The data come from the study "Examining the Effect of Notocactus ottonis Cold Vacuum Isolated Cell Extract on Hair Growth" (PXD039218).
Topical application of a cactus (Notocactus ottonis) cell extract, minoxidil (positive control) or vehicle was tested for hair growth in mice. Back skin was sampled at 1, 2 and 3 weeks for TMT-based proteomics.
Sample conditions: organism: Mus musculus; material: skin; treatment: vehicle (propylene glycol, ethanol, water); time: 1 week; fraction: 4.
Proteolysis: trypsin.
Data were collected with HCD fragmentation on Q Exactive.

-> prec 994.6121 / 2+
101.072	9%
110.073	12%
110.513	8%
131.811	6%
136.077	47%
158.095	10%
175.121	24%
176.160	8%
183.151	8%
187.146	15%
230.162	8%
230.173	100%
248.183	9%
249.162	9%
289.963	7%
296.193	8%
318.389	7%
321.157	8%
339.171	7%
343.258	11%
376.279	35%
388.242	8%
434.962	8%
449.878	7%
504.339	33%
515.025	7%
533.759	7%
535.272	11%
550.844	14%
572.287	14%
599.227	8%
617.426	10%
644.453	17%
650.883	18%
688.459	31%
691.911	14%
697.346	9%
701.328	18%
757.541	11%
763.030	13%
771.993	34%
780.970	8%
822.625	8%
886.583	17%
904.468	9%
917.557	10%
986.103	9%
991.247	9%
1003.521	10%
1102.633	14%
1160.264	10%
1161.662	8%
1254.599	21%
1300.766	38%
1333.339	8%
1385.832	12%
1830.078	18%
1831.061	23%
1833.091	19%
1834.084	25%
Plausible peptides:
1) (+229.16)-GK(+229.16)LEGLEDALQK(+229.16)	0.99
Chemical formula: C80[13C]12H157N18[15N]3O26
Mass error: +8.8 ppm
Backbone bonds with an ion: 7 of 11
Precursor neutral mass: 1987.210 Da
Interpreted peaks:
101.072	9% (Q immonium)
110.073	12% (?)
110.513	8% (?)
131.811	6% (?)
136.077	47% (?)
158.095	10% (?)
175.121	24% (?)
176.160	8% (?)
183.151	8% (?)
187.146	15% (?)
230.162	8% (?)
230.173	100% (tag ion)
248.183	9% (?)
249.162	9% (?)
289.963	7% (?)
296.193	8% (?)
318.389	7% (?)
321.157	8% (?)
339.171	7% (?)
343.258	11% (?)
376.279	35% (y(1))
388.242	8% (?)
434.962	8% (?)
449.878	7% (?)
504.339	33% (y(2))
515.025	7% (?)
533.759	7% (?)
535.272	11% (?)
550.844	14% (?)
572.287	14% (?)
599.227	8% (?)
617.426	10% (y(3))
644.453	17% (b(2))
650.883	18% (b(8)(2+))
688.459	31% (y(4))
691.911	14% (?)
697.346	9% (?)
701.328	18% (?)
757.541	11% (b(3))
763.030	13% (?)
771.993	34% (?)
780.970	8% (?)
822.625	8% (?)
886.583	17% (b(4))
904.468	9% (?)
917.557	10% (?)
986.103	9% (p-NH3(2+))
991.247	9% (?)
1003.521	10% (?)
1102.633	14% (y(8))
1160.264	10% (?)
1161.662	8% (?)
1254.599	21% (?)
1300.766	38% (b(8))
1333.339	8% (?)
1385.832	12% (?)
1830.078	18% (?)
1831.061	23% (?)
1833.091	19% (?)
1834.084	25% (?)